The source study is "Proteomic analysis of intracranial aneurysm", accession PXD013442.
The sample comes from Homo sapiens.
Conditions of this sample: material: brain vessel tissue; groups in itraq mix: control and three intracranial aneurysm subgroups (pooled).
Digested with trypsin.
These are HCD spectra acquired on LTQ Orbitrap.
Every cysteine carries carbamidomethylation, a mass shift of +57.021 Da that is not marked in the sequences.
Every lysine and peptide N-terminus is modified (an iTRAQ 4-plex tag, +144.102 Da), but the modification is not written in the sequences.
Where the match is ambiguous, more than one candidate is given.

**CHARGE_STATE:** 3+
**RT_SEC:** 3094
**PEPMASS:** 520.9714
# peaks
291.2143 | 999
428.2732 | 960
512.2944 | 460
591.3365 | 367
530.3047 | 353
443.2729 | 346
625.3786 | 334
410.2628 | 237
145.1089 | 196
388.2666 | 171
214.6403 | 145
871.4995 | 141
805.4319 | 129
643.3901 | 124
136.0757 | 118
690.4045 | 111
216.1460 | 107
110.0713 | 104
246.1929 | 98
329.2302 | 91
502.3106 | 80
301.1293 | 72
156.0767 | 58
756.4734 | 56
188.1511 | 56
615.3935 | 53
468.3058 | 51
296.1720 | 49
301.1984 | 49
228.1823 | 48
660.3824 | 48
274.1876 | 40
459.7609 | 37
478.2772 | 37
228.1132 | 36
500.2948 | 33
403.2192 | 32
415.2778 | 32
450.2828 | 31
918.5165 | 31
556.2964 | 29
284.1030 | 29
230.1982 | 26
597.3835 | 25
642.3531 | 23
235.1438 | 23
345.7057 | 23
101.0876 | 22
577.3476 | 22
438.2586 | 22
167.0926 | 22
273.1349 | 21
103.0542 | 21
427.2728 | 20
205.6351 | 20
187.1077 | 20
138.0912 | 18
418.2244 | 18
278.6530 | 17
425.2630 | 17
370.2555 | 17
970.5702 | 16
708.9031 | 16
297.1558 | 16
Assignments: 291.21 is y_1, 428.27 is y_2, 214.64 is y_2++, 591.34 is y_3, 296.17 is y_3++, 690.40 is y_4, 345.71 is y_4++, 805.43 is y_5, 403.22 is y_5++, 918.52 is y_6, 459.76 is y_6++, 216.15 is b_1, 329.23 is b_2, 443.27 is b_3, 530.30 is b_4, 643.39 is b_5, 756.47 is b_6, 871.50 is b_7, 970.57 is b_8, 274.19 is y_1-NH3, 410.26 is y_2-H2O, 425.26 is b_3-H2O, 512.29 is b_4-H2O, 625.38 is b_5-H2O, 188.15 is a_1, 415.28 is a_3, 502.31 is a_4, 615.39 is a_5, 273.13 is internal-YH-CO, 301.13 is internal-YH, 110.07 is H immonium, 136.08 is Y immonium, 145.11 is cleaved tag
Possible sequences: {"ALNSIIDVYHK": "99%"}
Molecular formula: C66[13C]6H117N17[15N]2O19
Precursor mass error: +0.5 ppm
Intensity explained: 85%
Protein match: Protein S100-A8 (S100A8, P05109)
Organism: Homo sapiens
Residues the ladder does not order: none